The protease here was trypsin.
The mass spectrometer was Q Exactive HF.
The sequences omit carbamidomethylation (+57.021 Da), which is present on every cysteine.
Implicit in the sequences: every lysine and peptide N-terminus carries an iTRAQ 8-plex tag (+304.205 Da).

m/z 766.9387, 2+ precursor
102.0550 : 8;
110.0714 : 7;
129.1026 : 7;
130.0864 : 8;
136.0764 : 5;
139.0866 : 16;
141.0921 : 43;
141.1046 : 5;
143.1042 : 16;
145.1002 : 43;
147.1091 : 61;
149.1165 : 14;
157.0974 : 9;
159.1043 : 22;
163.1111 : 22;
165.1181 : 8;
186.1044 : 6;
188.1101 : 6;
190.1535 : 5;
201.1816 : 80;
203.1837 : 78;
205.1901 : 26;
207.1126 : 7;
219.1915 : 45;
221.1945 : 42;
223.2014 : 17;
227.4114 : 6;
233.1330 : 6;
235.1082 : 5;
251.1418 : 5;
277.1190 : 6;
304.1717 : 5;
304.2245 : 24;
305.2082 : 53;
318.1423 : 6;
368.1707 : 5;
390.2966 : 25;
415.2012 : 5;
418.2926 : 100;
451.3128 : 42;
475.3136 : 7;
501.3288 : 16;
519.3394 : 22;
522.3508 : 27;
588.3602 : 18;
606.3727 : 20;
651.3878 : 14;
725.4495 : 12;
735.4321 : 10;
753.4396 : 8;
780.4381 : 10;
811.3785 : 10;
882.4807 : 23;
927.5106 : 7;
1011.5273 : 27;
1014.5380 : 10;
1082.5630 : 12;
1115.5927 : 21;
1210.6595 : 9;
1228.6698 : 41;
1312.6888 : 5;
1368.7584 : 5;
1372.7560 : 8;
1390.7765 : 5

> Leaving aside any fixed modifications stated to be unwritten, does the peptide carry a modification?
Negative.

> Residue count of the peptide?
A total of 8 residues.

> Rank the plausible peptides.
{"ITSFEEAK": 0.99}

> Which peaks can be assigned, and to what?
| m/z | ion |
|---|---|
| 418.2926 | b1 |
| 305.2082 | cleaved tag |
| 451.3128 | y1 |
| 522.3508 | y2 |
| 1011.5273 | b6 |
| 390.2966 | a1 |
| 882.4807 | b5 |
| 519.3394 | b2 |
| 1115.5927 | y7 |
| 606.3727 | b3 |
| 588.3602 | b3-H2O |
| 501.3288 | b2-H2O |
| 651.3878 | y3 |
| 1082.5630 | b7 |
| 725.4495 | a4 |
| 780.4381 | y4 |
| 1014.5380 | y6 |
| 735.4321 | b4-H2O |
| 753.4396 | b4 |
| 102.0550 | imm E |
| 927.5106 | y5 |

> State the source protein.
Serine/threonine-protein phosphatase (PPP3CA, A0A452G868), residues 473 to 480; the same sequence is also encoded elsewhere (other genes: 1).

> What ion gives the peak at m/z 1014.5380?
The m/z 1014.5380 peak is y6, meaning the last 6 residues (SFEEAK), charge 1+.

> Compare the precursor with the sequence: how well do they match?
The mass error is -5.1 ppm, as the calculated m/z is 766.9426.

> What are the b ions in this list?
b1, b2, b3, b4, b5, b6 and b7.